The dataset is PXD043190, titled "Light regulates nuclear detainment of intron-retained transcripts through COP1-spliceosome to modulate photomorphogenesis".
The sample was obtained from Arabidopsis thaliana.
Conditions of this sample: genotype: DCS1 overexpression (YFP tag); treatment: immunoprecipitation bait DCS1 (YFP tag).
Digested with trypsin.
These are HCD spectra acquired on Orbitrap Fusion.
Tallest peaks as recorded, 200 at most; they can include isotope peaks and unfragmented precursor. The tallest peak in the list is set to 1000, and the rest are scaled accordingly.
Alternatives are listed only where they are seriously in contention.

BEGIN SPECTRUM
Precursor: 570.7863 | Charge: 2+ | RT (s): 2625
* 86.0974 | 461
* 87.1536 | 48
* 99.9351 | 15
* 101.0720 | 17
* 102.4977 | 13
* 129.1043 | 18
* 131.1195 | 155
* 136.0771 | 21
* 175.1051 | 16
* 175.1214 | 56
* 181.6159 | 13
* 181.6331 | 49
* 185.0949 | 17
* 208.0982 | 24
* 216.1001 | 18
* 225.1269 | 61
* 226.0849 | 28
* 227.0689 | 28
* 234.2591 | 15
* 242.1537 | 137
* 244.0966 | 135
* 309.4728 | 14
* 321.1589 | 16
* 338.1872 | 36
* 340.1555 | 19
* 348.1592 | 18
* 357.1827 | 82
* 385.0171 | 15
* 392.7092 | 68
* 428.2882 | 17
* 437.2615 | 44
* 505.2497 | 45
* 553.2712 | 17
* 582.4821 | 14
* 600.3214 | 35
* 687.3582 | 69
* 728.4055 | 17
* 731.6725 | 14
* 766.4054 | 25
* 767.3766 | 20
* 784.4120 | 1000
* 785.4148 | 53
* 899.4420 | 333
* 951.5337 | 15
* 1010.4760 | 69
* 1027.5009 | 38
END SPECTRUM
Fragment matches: 784.4120 -> y6, 86.0974 -> imm(L/I), 899.4420 -> y7, 242.1537 -> b2, 244.0966 -> int. QD, 357.1827 -> b3, 1010.4760 -> y8-17, 687.3582 -> y5, 392.7092 -> y6^2+, 225.1269 -> b2-17, 175.1214 -> y1, 785.4148 -> y6 isotope, 505.2497 -> y8-18^2+, 437.2615 -> y3, 1027.5009 -> y8, 338.1872 -> y2, 600.3214 -> y4, 766.4054 -> y6-18, 136.0771 -> imm(Y), 340.1555 -> b3-17, 216.1001 -> int. QD-28, 348.1592 -> int. PSY, 101.0720 -> imm(Q), 185.0949 -> int. PS, 321.1589 -> y2-17
Top candidate: IQDPSYVYR
How sure: 0.99
Modifications: none | Calculated monoisotopic mass: 1139.5611 Da | Mass error: -2.7 ppm | Explained intensity: 84% | Bond coverage: 8 of 8 | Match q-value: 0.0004 | Measured neutral mass: 1139.558 Da | Order not shown by the fragments: none